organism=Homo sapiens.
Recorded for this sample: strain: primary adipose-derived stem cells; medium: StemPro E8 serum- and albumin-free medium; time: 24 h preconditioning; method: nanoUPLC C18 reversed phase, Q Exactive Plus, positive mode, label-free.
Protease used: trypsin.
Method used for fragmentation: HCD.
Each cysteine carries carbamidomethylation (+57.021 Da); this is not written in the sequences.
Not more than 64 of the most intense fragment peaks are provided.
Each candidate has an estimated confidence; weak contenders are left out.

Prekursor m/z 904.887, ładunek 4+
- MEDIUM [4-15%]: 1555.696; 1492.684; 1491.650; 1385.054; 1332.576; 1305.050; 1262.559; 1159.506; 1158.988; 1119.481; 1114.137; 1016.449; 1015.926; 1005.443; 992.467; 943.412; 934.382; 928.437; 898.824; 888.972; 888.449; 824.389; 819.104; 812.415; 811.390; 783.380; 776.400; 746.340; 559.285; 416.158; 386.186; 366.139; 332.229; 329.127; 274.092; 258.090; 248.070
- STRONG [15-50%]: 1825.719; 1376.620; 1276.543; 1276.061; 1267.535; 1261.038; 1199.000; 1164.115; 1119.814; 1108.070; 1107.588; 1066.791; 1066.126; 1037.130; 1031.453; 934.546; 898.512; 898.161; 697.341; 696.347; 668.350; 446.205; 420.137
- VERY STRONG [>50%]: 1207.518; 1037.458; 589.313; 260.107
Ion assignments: {"260.11": "b2", "332.23": "y3", "386.19": "int PCK", "420.14": "b3", "446.21": "int PGYQ", "559.29": "int PGYQL", "589.31": "y5", "696.35": "int PGYQLH", "746.34": "y12(2+)", "934.38": "y15(2+)", "1015.93": "y16(2+)", "1037.13": "y26(3+)", "1037.46": "y26(3+) 13C", "1066.13": "y27(3+)", "1119.48": "y28(3+)", "1119.81": "y28(3+) 13C", "1158.99": "y19(2+)", "1199.00": "y20-17(2+)", "1207.52": "y20(2+)", "1267.54": "y21-17(2+)", "1276.06": "y21(2+)", "1332.58": "y22(2+)", "1376.62": "y11", "1491.65": "y12"}
ID: CVCSPGYQLHPSQAYCTDDNECLRDPCKGK as its M+1 isotope (fairly confident)
Modified residues: only the fixed ones
Elemental formula: C147H227N45O52S5
Explained intensity: 55%
Cleavages seen: 13 of 29
From protein: Latent-transforming growth factor beta-binding protein 2 (LTBP2, Q14767)
Location: 870-899
Measured neutral mass: 3615.519 Da (M+1 peak)
Order not shown by the fragments: C1-V2, P5-Q8, S12-A14, C16-D18, N20-D25, P26-C27, K28-K30